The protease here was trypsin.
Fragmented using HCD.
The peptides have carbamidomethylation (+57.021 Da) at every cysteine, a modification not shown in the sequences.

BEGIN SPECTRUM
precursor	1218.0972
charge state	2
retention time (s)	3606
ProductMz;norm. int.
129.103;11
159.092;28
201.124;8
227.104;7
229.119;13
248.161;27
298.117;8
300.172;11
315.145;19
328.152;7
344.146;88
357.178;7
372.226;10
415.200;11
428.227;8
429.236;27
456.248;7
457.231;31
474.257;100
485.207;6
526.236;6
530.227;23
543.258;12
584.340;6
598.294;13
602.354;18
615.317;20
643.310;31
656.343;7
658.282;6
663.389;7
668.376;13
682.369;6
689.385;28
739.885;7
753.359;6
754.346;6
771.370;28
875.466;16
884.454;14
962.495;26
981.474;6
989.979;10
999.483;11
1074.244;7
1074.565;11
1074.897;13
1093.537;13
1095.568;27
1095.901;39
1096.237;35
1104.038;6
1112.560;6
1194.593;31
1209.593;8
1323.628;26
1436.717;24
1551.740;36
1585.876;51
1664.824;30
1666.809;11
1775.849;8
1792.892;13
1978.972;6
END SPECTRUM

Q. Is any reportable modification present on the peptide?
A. No modification to report.

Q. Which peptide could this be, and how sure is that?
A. LDDLWQLDLETMSWSKPETK
Match confidence: very strong
Also possible: none

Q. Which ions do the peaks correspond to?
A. y1-H2O (129.10); imm(W) (159.09); a2 (201.12); internal PE (227.10); b2 (229.12); y2 (248.16); internal LW (300.17); internal WQ (315.15); internal PET (328.15); b3 (344.15); internal QLD (357.18); internal DLW (415.20); internal LWQ (428.23); a4 (429.24); y4-H2O (456.25); b4 (457.23); y4 (474.26); internal DDLW (530.23); internal DLWQ (543.26); y5-H2O (584.34); y5 (602.35); a5 (615.32); b5 (643.31); y6 (689.39); b6-H2O (753.36); b6-NH3 (754.35); b6 (771.37); y7 (875.47); b7 (884.45); y8 (962.50); b16^2+ (981.47); y16^2+ (989.98); b8 (999.48); y9 (1093.54); y18^2+ (1104.04); b9 (1112.56); y10 (1194.59); precursor-NH3^2+ (1209.59); y11 (1323.63); y12 (1436.72); y13 (1551.74); y14 (1664.82); y15-NH3 (1775.85); y15 (1792.89); y16 (1978.97)

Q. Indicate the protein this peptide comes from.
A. Host cell factor 2 (HCFC2, Q9Y5Z7), residues 219 to 238.

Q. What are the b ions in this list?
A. b2, b3, b4, b5, b6, b7, b8, b9 and b16.

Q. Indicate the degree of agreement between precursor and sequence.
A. From the calculated m/z, 1218.0936, an error of +3.0 ppm follows.

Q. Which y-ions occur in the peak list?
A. y2, y4, y5, y6, y7, y8, y9, y10, y11, y12, y13, y14, y15, y16 and y18.